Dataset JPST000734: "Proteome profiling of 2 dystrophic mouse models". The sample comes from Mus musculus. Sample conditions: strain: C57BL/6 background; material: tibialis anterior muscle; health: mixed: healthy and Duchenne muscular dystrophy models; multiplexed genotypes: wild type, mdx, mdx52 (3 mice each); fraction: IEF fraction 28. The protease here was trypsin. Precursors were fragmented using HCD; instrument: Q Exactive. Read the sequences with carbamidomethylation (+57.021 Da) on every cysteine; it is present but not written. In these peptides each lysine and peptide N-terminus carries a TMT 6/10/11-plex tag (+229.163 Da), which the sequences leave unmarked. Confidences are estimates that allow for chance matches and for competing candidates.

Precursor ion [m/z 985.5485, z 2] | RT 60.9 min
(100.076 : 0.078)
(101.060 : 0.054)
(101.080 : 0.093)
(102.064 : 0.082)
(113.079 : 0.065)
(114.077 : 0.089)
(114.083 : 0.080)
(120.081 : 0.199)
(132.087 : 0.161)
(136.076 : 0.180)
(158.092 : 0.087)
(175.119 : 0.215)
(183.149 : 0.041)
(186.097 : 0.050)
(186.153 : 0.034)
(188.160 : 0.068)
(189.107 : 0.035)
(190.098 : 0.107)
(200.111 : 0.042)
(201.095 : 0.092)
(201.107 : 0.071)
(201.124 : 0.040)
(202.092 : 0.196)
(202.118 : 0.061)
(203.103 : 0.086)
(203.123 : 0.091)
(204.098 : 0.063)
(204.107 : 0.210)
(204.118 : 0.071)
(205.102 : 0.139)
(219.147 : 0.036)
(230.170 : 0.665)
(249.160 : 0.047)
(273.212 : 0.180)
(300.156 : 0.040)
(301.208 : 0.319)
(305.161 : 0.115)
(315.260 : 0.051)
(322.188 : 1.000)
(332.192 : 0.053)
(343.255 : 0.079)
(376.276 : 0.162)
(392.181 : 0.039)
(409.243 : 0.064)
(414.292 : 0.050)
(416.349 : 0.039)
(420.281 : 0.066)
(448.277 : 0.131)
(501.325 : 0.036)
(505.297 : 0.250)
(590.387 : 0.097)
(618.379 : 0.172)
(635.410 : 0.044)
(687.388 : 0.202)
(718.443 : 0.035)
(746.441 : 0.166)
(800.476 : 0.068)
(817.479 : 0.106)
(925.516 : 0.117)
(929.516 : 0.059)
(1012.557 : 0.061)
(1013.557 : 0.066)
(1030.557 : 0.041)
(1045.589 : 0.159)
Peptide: AFGLQAIDLVYIDFR
ID confidence: 99%
Modifications: only the fixed ones
Calculated monoisotopic mass: 1969.0876 Da
Intensity explained: 56%
Backbone bonds with an ion: 9 of 14
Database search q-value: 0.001
Observed mass: 1969.082 Da
Peak annotations: 322.19 [y2]; 230.17 [whole tag]; 301.21 [b1]; 505.30 [b3]; 175.12 [y1]; 120.08 [Imm-F]; 136.08 [Imm-Y]; 273.21 [a1]; 618.38 [b4]; 746.44 [b5]; 1045.59 [b8]; 448.28 [b2]; 925.52 [y7]; 305.16 [y2-NH3]; 817.48 [b6]; 590.39 [a4]; 158.09 [y1-NH3]; 420.28 [a2]; 300.16 [internal AID]; 392.18 [internal YID]; 718.44 [a5]